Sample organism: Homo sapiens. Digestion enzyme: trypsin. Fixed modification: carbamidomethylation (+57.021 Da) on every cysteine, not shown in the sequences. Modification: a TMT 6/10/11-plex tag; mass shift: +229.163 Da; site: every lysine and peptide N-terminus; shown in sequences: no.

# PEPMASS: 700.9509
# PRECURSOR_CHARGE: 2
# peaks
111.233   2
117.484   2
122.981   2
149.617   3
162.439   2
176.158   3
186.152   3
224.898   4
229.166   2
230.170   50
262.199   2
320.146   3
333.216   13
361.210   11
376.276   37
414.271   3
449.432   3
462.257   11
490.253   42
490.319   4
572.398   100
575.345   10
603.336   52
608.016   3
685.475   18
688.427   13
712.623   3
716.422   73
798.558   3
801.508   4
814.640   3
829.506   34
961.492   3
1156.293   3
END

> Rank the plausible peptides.
MELLIPVK (confidence 0.99)

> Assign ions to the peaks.
376.276 is y1, 572.398 is y3, 685.475 is y4, 798.558 is y5, 361.210 is b1, 490.253 is b2, 603.336 is b3, 716.422 is b4, 829.506 is b5, 333.216 is a1, 462.257 is a2, 575.345 is a3, 688.427 is a4, 801.508 is a5, 230.170 is intact tag